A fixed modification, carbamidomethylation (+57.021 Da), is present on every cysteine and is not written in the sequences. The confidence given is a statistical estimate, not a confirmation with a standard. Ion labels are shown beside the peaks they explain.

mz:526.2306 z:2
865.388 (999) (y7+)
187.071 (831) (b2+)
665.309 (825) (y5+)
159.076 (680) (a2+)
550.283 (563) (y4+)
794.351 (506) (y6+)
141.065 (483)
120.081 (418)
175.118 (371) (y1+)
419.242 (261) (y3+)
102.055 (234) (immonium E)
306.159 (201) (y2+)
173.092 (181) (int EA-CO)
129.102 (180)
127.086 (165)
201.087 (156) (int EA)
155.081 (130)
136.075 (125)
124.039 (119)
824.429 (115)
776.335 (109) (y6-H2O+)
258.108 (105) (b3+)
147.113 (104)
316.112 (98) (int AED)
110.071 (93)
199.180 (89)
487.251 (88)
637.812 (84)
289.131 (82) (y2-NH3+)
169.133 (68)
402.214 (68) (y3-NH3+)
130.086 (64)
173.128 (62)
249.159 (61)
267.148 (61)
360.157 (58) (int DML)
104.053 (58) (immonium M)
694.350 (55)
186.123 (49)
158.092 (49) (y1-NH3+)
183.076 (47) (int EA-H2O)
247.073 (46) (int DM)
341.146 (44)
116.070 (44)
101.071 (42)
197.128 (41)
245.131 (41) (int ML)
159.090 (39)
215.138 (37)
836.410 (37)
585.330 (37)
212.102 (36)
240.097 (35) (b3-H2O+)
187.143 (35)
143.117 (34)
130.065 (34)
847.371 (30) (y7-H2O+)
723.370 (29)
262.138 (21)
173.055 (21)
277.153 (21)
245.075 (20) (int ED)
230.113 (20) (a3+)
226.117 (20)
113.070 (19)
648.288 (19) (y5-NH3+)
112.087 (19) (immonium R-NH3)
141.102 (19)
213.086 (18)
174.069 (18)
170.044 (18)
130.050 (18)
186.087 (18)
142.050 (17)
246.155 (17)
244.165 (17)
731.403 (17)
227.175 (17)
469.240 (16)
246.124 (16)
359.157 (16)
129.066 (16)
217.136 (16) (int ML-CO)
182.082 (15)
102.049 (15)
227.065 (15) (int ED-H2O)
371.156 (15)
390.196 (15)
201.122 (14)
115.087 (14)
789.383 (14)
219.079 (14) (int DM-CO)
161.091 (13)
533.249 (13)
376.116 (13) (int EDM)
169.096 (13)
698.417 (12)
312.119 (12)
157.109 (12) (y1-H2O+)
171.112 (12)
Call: GEAEDMLMR
P(correct): 99%
Not ruled out: n/a
Chemical formula: C41H70N12O16S2
Mass error: -0.7 ppm
Intensity explained: 65%
Bond coverage: 7 of 8
Taxon: Homo sapiens
Observed mass: 1050.447 Da

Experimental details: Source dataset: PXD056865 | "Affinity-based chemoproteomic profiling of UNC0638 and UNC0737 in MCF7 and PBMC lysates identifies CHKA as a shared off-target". Sample source (organism): Homo sapiens. Affinity-based chemoproteomics was used to find protein targets of the G9a/GLP inhibitor UNC0638 and its inactive control UNC0737. A biotinylated UNC0638 analogue on streptavidin beads enriched binders from MCF7 or PBMC lysates pre-incubated with DMSO, UNC0638 or UNC0737 as competitors. Digest: trypsin. Recorded on Q Exactive. Note that fragments of known charge are reported as if singly charged.